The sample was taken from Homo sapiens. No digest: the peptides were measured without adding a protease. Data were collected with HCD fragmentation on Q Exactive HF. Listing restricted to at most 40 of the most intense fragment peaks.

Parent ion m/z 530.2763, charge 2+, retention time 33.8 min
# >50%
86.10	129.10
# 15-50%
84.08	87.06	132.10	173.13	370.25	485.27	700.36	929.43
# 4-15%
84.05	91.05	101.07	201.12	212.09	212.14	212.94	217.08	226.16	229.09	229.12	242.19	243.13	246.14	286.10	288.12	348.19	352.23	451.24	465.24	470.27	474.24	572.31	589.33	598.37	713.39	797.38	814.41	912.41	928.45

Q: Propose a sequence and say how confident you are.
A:
#1 KLQDSQNNL - 99%

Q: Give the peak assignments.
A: 84.05 (imm Q-NH3), 84.08 (imm K-NH3), 86.10 (imm L/I), 87.06 (imm N), 101.07 (imm Q), 132.10 (y1+), 229.12 (y2-NH3+), 242.19 (b2+), 246.14 (y2+), 352.23 (b3-H2O+), 370.25 (b3+), 485.27 (b4+), 572.31 (b5+), 700.36 (b6+), 797.38 (b7-NH3+), 814.41 (b7+), 928.45 (b8+)